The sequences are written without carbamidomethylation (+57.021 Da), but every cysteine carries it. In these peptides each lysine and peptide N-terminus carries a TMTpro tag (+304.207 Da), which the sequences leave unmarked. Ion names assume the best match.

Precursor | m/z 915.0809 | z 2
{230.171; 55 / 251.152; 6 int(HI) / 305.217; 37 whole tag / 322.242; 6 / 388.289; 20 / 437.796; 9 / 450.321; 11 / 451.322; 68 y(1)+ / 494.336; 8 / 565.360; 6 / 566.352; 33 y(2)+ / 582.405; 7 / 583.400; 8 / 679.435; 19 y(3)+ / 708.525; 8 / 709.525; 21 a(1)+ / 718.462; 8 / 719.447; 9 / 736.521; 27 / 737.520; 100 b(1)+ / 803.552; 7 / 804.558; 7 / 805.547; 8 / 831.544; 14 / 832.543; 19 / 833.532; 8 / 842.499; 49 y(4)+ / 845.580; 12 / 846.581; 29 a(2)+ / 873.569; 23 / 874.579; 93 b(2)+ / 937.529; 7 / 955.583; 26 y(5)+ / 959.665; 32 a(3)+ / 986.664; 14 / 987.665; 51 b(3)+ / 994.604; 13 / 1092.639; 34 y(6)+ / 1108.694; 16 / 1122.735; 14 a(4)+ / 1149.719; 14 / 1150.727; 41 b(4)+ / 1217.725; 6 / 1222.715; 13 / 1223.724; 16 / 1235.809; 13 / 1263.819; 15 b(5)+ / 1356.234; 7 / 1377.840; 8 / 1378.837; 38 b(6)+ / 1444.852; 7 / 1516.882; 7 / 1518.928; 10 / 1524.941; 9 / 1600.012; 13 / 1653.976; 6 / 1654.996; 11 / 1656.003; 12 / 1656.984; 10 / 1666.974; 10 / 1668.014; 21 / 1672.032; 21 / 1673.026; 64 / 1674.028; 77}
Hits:
  KHIYIDK 99%
Monoisotopic mass: 1828.1392 Da; Explained intensity: 51%; Bond coverage: 6 of 6; Observed mass: 1828.147 Da; Residues whose order the peaks leave open: none

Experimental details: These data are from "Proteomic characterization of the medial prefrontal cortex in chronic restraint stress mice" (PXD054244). Organism(s): Mus musculus. Conditions of this sample: material: medial prefrontal cortex. Protease: trypsin. Measurements were performed with Orbitrap Fusion Lumos as the instrument.